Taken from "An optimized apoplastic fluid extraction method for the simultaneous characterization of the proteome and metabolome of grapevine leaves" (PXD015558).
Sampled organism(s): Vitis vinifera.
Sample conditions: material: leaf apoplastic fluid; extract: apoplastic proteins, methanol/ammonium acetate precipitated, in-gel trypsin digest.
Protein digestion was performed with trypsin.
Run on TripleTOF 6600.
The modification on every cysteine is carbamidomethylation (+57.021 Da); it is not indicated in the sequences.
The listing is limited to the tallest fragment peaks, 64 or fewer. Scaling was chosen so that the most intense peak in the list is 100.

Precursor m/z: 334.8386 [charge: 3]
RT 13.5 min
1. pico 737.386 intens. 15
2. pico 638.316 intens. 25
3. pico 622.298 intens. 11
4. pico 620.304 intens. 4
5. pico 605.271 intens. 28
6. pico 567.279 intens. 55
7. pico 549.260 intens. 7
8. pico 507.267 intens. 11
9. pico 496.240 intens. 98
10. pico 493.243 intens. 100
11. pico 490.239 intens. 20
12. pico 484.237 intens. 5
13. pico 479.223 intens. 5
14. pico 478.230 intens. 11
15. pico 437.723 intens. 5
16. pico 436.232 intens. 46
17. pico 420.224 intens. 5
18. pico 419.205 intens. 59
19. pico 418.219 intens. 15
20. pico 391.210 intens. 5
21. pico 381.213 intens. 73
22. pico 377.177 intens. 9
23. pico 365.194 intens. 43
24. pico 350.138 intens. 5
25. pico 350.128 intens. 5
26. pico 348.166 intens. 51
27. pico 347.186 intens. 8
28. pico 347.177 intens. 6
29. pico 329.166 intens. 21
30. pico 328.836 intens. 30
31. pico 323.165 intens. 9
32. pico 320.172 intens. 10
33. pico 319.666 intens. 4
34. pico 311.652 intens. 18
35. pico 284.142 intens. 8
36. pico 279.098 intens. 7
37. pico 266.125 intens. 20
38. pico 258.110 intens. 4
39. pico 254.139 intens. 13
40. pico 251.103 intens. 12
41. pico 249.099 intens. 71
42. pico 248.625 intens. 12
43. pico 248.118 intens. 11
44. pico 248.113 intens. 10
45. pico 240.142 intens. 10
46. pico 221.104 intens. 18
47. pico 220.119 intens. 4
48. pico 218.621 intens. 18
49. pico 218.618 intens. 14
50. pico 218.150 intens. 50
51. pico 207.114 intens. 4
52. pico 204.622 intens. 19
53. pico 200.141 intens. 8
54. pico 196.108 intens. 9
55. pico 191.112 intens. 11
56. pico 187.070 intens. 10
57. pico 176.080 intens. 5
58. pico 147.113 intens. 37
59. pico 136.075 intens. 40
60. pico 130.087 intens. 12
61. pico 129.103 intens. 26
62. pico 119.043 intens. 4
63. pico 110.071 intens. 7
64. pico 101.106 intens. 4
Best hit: QHVAADYAK
Assignment confidence: 99%
Chemical formula: C44H67N13O14 | Monoisotopic mass: 1001.4930 Da | Precursor mass error: +0.9 ppm | Bond coverage: 8 of 8 | Observed mass: 1001.494 Da | Order not shown by the fragments: none
Annotated peaks:
101.106 Imm-K
110.071 Imm-H
129.103 y1-H2O
130.087 y1-NH3
136.075 Imm-Y
147.113 y1
187.070 AD internal
191.112 y3 2+
200.141 y2-H2O
218.150 y2
218.618 b4 2+
248.113 b2-H2O
248.625 y4 2+
249.099 b2-NH3
251.103 DY-CO internal
254.139 b5 2+
258.110 AAD internal
266.125 b2
279.098 DY internal
284.142 y5 2+
311.652 b6 2+
319.666 y6 2+
328.836 prec-H2O 3+
329.166 prec-NH3 3+
347.186 b3-H2O
348.166 b3-NH3
350.138 ADY internal
365.194 b3
381.213 y3
418.219 b4-H2O
419.205 b4-NH3
436.232 b4
437.723 y8 2+
478.230 y4-H2O
490.239 b5-NH3
496.240 y4
507.267 b5
549.260 y5-H2O
567.279 y5
605.271 b6-NH3
620.304 y6-H2O
622.298 b6
638.316 y6
737.386 y7